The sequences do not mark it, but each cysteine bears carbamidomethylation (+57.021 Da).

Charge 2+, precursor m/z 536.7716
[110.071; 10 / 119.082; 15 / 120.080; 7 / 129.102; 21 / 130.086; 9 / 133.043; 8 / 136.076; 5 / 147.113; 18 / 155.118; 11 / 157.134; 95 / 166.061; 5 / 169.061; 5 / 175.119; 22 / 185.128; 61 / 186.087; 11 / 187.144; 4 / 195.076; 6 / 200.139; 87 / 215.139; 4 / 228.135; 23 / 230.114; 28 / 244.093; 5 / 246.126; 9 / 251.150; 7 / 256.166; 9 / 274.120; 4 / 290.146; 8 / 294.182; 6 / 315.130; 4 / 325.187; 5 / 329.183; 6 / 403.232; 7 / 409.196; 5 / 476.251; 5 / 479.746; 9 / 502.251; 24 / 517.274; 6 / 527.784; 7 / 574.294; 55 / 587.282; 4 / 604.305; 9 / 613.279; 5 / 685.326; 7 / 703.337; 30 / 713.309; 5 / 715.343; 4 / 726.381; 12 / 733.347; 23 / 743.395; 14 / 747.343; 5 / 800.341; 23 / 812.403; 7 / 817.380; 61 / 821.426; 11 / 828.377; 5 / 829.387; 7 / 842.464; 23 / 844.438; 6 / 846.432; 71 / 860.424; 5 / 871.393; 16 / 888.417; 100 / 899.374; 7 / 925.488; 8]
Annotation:
- 888.417: y8
- 157.134: a2
- 200.139: internal-NL-CO
- 185.128: b2
- 817.380: y7
- 574.294: y5
- 703.337: y6
- 228.135: internal-NL
- 175.119: y1
- 871.393: y8-NH3
- 186.087: internal-AN
- 256.166: b3
- 290.146: y2
- 403.232: y3
- 685.326: y6-H2O
- 517.274: y4
- 244.093: internal-NE
- 409.196: y7²⁺
- 315.130: internal-ANE
Sequence: ALANEGNLDR
Confidence: 99%
PTMs: none
Formula: C43H73N15O17
Explained intensity: 55%
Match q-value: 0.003
Observed mass: 1071.529 Da
Specificity: one end was not made by the enzyme

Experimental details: The sample was sourced from Scophthalmus maximus. enzyme=trypsin. Instrument: Q Exactive HF, HCD.